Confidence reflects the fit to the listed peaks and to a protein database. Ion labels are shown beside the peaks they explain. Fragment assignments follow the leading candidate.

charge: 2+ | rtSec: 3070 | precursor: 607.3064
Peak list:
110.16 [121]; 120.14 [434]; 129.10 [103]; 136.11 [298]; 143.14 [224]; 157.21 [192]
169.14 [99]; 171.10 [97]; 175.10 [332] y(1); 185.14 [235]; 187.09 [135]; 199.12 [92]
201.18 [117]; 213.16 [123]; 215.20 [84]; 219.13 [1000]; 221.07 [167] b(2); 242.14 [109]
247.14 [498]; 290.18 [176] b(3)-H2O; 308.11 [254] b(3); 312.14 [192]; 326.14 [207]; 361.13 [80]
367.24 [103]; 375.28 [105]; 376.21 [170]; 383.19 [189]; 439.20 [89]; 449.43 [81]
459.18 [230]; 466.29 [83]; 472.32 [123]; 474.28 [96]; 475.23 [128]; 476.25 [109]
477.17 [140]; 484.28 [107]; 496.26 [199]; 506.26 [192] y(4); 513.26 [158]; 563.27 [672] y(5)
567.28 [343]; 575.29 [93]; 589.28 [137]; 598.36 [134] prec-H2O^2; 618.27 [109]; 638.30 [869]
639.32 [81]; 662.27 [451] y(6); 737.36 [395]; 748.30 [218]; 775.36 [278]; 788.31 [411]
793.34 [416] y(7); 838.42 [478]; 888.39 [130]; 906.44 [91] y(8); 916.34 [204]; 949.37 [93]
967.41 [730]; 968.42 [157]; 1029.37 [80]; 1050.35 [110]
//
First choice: YGSLMVGPAYR, 0.99
Molecular formula: C55H84N14O15S | Calculated mass: 1212.5961 Da | Precursor error: +1.7 ppm | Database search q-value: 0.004 | Precursor neutral mass: 1212.598 Da | Order taken from the database: Y1-G2, P8-Y10

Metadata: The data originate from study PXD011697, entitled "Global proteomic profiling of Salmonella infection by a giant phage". organism=Salmonella phage SPN3US. Recorded for this sample: material: cells; medium: M9CA medium with glucose. Proteins were subjected to digestion with trypsin. The instrument in this experiment was Orbitrap Fusion Lumos. Fragment tolerance: 0.5 m/z.